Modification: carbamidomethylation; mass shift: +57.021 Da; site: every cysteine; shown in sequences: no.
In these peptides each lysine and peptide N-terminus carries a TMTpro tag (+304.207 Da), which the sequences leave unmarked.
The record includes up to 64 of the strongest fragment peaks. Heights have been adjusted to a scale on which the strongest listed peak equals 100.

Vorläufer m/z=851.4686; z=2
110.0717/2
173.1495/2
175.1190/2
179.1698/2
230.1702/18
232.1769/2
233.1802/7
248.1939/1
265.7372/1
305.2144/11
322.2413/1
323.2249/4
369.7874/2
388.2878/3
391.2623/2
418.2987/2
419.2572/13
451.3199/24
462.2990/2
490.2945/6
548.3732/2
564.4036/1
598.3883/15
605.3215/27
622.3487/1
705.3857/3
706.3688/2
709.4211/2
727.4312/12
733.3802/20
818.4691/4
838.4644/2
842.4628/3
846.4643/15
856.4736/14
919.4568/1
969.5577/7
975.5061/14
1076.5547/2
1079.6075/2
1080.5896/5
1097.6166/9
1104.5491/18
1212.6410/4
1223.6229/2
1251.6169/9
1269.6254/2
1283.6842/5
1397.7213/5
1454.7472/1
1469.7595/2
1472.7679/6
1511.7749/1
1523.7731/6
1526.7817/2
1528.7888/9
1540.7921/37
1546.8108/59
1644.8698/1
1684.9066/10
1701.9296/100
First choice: NADQIEEFK
Estimated confidence: confident
Modifications: only the fixed ones | Calculated monoisotopic mass: 1700.9230 Da | Error: -0.2 ppm | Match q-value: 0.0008 | Protein: Calglandulin (MYL4, A0A9F2NPL7) | Species: Python bivittatus | Precursor neutral mass: 1700.923 Da | Residues the ladder does not order: none
Fragment ions:
451.3199	y1
598.3883	y2
727.4312	y3
856.4736	y4
969.5577	y5
1097.6166	y6
1212.6410	y7
1283.6842	y8
419.2572	b1
490.2945	b2
605.3215	b3
733.3802	b4
846.4643	b5
975.5061	b6
1104.5491	b7
1251.6169	b8
709.4211	y3-18
838.4644	y4-18
1079.6075	y6-18
1080.5896	y6-17
391.2623	a1
462.2990	a2
705.3857	a4
818.4691	a5
1076.5547	a7
1223.6229	a8
842.4628	precursor-18^2+
1701.9296	precursor
305.2144	intact tag

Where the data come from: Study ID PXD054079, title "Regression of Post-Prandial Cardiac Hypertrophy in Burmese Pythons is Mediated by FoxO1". This one is from Python bivittatus. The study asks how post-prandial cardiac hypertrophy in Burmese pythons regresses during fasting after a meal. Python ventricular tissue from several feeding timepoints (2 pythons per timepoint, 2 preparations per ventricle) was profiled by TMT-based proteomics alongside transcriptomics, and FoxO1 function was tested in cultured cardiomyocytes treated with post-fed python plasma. Sample details: material: heart ventricle tissue; mixed: pooled feeding timepoints (TMT multiplex). Proteins were cut into peptides with trypsin. The peptides were measured on Q Exactive HF-X. Note that fragments of known charge are reported as if singly charged.